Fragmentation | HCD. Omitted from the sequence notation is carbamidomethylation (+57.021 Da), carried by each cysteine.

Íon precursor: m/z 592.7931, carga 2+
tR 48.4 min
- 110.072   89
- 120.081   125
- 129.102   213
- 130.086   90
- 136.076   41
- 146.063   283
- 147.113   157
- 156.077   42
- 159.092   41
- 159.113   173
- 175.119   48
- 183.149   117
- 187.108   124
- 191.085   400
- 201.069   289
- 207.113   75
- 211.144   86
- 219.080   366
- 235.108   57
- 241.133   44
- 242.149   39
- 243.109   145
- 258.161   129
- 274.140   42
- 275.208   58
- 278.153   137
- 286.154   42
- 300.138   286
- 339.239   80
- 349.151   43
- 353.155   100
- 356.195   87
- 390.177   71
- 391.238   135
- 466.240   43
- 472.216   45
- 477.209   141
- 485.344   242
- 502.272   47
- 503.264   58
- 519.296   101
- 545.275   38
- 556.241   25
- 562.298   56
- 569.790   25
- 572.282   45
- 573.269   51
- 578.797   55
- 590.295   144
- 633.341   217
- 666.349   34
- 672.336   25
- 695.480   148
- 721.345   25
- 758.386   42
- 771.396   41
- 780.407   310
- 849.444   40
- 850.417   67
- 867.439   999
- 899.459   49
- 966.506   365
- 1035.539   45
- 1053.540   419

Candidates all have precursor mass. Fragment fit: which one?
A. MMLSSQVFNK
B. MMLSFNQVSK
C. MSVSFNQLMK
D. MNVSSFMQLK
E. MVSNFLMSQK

Candidate C. Matches (b and y ions) = 2 for A, 2 for B, 10 for C, 3 for D and 3 for E.

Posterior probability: 0.99
Marked peaks:
120.081 immonium F
129.102 y1-H2O+
130.086 y1-NH3+
147.113 y1+
159.113 SV-CO internal
187.108 SV internal
191.085 a2+
201.069 b2-H2O+
207.113 SF-CO internal
219.080 b2+
235.108 SF internal
242.149 QL internal
243.109 NQ internal
274.140 SVS internal
278.153 y2+
300.138 b3-H2O+
349.151 SFN internal
356.195 NQL internal
390.177 FNQ internal
391.238 y3+
477.209 SFNQ internal
502.272 y4-NH3+
503.264 FNQL internal
519.296 y4+
633.341 y5+
780.407 y6+
850.417 y7-NH3+
867.439 y7+
966.506 y8+
1053.540 y9+